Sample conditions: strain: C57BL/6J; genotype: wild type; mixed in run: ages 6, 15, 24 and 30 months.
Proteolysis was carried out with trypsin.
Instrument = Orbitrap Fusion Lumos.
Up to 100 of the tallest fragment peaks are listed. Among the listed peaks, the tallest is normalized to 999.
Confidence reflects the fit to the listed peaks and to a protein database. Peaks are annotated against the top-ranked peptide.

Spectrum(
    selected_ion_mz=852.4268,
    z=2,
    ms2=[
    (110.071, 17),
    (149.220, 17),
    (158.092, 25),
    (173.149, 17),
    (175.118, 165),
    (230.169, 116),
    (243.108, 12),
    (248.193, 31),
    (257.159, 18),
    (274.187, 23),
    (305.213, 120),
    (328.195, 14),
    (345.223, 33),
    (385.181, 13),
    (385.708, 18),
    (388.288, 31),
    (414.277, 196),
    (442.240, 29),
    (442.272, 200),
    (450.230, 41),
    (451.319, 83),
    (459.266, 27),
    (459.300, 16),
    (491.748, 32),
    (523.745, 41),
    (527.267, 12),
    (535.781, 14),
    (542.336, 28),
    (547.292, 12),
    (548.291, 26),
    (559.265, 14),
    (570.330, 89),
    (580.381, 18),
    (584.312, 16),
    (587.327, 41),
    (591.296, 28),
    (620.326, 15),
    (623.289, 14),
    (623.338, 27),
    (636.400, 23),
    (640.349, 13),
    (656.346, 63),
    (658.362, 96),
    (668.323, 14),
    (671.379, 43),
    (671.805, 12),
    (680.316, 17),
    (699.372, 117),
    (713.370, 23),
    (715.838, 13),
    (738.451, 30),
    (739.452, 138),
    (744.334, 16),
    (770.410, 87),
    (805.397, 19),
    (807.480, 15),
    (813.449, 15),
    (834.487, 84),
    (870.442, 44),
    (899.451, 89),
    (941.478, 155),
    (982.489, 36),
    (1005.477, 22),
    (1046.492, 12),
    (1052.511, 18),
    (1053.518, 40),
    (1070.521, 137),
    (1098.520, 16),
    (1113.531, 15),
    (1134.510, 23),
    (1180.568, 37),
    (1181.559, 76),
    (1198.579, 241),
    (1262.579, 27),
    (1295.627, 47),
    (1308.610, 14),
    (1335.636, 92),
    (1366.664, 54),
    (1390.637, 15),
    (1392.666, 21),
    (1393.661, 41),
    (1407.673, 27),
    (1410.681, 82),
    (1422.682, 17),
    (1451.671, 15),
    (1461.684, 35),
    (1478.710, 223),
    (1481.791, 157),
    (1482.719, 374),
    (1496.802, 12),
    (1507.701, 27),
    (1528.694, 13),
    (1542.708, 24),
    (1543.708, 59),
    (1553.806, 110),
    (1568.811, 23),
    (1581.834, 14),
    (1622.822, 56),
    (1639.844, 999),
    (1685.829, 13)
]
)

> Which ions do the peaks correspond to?
mz,ion
175.118,y1 +R
274.187,y2 +V
345.223,y3 +A
459.266,y4 +N
587.327,y5 +Q
658.362,y6 +A
805.397,y7 +M[Oxidation]
1005.477,y9 +AE
1134.510,y10 +E
1262.579,y11 +Q
442.272,b1 +[TMTpro]-H
570.330,b2 +Q
699.372,b3 +E
770.410,b4 +A
899.451,b5 +E
1046.492,b6 +M[Oxidation]
523.745,b6^2+
559.265,b7^2+ +A
623.289,b8^2+ +Q
680.316,b9^2+ +N
715.838,b10^2+ +A
158.092,y1-NH3
257.159,y2-NH3
328.195,y3-NH3
442.240,y4-NH3
870.442,y8-CH4SO
941.478,y9-CH4SO
1070.521,y10-CH4SO
1198.579,y11-CH4SO
982.489,b6-CH4SO
1295.627,b9-CH4SO
671.805,b9-NH3^2+
1366.664,b10-CH4SO
414.277,a1
542.336,a2
671.379,a3
385.181,AQNA internal
110.071,imm H
305.213,tag ion

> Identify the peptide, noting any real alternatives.
[TMTpro]-HQEAEM[Oxidation]AQNAVR - secure, 99%